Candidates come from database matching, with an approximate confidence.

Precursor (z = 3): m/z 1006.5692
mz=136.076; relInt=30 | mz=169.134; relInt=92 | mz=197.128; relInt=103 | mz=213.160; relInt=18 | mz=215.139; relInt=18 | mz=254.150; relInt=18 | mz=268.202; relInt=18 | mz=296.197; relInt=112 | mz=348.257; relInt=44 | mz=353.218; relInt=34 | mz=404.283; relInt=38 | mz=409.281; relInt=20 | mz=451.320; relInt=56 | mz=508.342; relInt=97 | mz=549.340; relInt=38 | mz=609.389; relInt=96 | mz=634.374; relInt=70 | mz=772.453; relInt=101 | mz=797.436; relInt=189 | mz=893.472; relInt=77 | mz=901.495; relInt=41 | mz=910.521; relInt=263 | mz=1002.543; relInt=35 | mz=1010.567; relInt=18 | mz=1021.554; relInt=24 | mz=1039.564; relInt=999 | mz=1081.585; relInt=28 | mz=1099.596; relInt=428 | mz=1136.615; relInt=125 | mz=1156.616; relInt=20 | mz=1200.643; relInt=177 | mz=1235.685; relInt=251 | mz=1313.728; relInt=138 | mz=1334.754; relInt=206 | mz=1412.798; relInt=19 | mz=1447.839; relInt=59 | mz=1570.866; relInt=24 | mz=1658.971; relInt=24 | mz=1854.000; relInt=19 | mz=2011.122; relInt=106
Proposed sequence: (+304.21)-VTEYLEPVVLGTVITPTEYTGK(+304.21)
How sure: 99%
Competing matches: none found
Chemical formula: C127[13C]14H227N25[15N]4O42; Calculated monoisotopic mass: 3016.6870 Da; Precursor mass error: -0.4 ppm; Share of listed intensity explained: 90%; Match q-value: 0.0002; Protein match: Similar to expressed sequence AA407526 isoform a (Predicted) (Guf1, A6JD91); Species: Rattus norvegicus
Peak labels:
- b6, 1039.564
- y7, 1099.596
- b5, 910.521
- b8, 1235.685
- b9, 1334.754
- b4, 797.436
- y8, 1200.643
- y9, 1313.728
- b7, 1136.615
- int(PVV), 296.197
- int(PV), 197.128
- y4, 772.453
- y2, 508.342
- y3, 609.389
- int(PV-CO), 169.134
- b3, 634.374
- b10, 1447.839
- y1, 451.320
- y5, 901.495
- b1, 404.283
- y6, 1002.543
- immonium Y, 136.076
- y7-H2O, 1081.585
- y12, 1570.866
- b6-H2O, 1021.554
- int(PVVL), 409.281
- y10, 1412.798
- int(VL), 213.160
- int(IT), 215.139

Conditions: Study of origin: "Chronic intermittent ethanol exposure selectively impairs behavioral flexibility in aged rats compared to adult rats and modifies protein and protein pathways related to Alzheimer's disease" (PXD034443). The origin of the sample is Rattus norvegicus. The sample: material: hippocampus; time: aged (70 weeks old at start); tmt mix: ethanol gavage and water gavage rats; fraction: 7. Proteins were proteolysed with trypsin. Data were collected on Q Exactive HF.